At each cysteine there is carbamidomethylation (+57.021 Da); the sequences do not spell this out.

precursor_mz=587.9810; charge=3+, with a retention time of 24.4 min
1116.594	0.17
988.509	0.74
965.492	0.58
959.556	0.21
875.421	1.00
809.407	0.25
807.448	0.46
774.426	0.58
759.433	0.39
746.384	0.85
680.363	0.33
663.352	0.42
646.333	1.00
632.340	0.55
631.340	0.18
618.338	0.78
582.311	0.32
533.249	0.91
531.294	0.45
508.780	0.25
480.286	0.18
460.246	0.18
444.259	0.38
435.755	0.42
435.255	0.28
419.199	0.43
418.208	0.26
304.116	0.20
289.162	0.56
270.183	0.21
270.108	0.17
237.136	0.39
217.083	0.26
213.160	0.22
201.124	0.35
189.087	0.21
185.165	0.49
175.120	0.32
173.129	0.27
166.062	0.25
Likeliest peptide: RFDNIKLENTIENR - 99%
Modifications: none | Explained intensity: 62% | Bond coverage: 11 of 13 | Neutral mass: 1760.921 Da | Order taken from the database: R1-D3
Peak assignments: 875.421 = y7, 646.333 = b5, 533.249 = b4, 746.384 = y6, 618.338 = a5, 988.509 = y8, 774.426 = b6, 289.162 = y2, 632.340 = y5, 531.294 = y4, 419.199 = b3, 663.352 = y11-H2O++, 444.259 = b7++, 582.311 = prec-NH3+++, 175.120 = y1, 435.255 = b7-H2O++, 418.208 = y3, 508.780 = b8++, 1116.594 = y9

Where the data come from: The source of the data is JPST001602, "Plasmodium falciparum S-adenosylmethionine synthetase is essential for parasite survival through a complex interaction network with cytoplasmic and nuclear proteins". Peptides were produced with trypsin as the protease. Fragmentation was done with HCD.